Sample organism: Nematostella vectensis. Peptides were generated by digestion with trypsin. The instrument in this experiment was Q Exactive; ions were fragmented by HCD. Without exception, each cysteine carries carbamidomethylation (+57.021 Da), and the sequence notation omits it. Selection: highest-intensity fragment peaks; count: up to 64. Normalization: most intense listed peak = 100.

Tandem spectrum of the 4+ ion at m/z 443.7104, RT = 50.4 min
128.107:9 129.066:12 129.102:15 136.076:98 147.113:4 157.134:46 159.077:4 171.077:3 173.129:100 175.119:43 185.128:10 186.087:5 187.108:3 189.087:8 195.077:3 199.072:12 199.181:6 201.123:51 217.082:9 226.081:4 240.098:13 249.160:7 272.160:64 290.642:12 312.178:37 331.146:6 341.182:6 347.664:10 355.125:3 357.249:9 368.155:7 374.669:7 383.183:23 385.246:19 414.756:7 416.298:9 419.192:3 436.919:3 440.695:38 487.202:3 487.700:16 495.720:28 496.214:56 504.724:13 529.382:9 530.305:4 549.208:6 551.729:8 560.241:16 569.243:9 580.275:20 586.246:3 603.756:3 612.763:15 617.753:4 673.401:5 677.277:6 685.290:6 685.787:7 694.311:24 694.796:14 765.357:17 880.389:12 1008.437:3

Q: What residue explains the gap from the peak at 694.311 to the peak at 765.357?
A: Here the gap is 71.046, a match for alanine (A) with its residue mass of 71.037.

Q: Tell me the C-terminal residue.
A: Arginine, symbol R.

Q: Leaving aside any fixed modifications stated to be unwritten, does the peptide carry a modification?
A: Negative.

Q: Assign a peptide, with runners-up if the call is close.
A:
#1 TVAIYSEQDANHMHR - very high

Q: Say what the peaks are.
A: 136.08 is immonium Y | 157.13 is internal AI-CO | 173.13 is a2 | 175.12 is y1 | 185.13 is internal AI | 186.09 is internal AN | 189.09 is internal SE-CO | 199.07 is internal SE-H2O | 201.12 is b2 | 217.08 is internal SE | 272.16 is b3 | 290.64 is y4++ | 312.18 is y2 | 347.66 is y5++ | 357.25 is a4 | 374.67 is y6-NH3++ | 383.18 is y6++ | 385.25 is b4 | 440.70 is y7++ | 495.72 is y8-H2O++ | 496.21 is y8-NH3++ | 504.72 is y8++ | 560.24 is y9-H2O++ | 569.24 is y9++ | 580.28 is y4 | 603.76 is y10-H2O++ | 612.76 is y10++ | 685.29 is y11-H2O++ | 685.79 is y11-NH3++ | 694.31 is y5 | 765.36 is y6 | 880.39 is y7 | 1008.44 is y8

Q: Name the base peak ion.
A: For m/z 173.129, the assignment is a2: the first 2 residues (TV), charge 1+, minus CO.

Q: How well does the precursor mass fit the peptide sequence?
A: Error +1.0 ppm vs. calculated m/z 443.7100.